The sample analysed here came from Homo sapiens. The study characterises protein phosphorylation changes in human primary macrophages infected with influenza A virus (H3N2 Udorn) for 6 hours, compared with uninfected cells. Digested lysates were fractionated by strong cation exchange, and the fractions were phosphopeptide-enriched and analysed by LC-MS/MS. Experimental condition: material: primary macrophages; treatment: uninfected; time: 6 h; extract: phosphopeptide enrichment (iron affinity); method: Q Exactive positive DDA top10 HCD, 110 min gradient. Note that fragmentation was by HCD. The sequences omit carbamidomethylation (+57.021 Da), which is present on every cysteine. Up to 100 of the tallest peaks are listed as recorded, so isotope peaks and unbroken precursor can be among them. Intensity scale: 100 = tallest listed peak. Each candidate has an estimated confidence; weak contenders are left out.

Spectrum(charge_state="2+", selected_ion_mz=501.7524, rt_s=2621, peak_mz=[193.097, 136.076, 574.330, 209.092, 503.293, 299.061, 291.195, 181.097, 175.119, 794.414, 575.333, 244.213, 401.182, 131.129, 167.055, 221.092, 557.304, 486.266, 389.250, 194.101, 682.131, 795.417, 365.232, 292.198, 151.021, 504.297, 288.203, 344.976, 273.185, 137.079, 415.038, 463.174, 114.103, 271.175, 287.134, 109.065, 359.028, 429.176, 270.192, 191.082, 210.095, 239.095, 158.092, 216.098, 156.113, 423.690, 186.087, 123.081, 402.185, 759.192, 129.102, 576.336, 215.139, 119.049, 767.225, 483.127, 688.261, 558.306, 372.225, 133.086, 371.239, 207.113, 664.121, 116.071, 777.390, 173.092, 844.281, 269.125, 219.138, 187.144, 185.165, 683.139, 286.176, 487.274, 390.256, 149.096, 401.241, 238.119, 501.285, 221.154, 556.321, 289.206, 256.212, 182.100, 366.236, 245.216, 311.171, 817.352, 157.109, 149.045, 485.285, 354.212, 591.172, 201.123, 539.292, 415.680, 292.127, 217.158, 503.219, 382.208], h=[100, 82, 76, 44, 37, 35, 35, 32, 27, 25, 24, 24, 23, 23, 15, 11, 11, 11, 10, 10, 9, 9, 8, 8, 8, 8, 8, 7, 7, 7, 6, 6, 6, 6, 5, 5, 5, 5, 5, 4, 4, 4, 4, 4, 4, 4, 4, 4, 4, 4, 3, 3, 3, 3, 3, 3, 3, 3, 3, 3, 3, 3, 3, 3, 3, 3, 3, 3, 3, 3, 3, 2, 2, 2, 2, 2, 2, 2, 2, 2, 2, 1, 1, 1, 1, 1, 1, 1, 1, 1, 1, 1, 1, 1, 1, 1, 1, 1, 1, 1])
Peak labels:
ion	m/z
y1+ +R	175.119
y2+ +L	288.203
y3+ +T	389.250
y5+ +AN	574.330
y7+ +GY	794.414
b2+ +(pyro)-QP	209.092
b4+ +GY	429.176
y1-H2O+	157.109
y1-NH3+	158.092
y2-H2O+	270.192
y2-NH3+	271.175
y3-H2O+	371.239
y3-NH3+	372.225
y4-H2O+	485.285
y4-NH3+	486.266
y5-H2O+	556.321
y5-NH3+	557.304
y7-NH3+	777.390
b2-H2O+	191.082
a2+	181.097
a3+	238.119
a4+	401.182
AN internal	186.087
TL-CO internal	187.144
GY-CO internal	193.097
TL internal	215.139
NT internal	216.098
GY internal	221.092
ANT-H2O internal	269.125
ANT internal	287.134
GYA internal	292.127
immonium Y	136.076
immonium Y 13C	137.079
a2+ 13C	182.100
GY-CO internal 13C	194.101
b2+ 13C	210.095
y2+ 13C	289.206
y3+ 13C	390.256
a4+ 13C	402.185
y5-NH3+ 13C	558.306
y5+ 13C	575.333
y5+ 13C2	576.336
y7+ 13C	795.417
Match: (pyro)-QPGYANTLR, probability 0.99
PTMs: cyclisation to pyroglutamate on the N-terminus
Calculated mass: 1001.4930 Da
Precursor mass error: -2.8 ppm
Share of listed intensity explained: 63%
Cleavages seen: 5 of 8
Residues the ladder does not order: Q1-P2, G3-Y4, A5-N6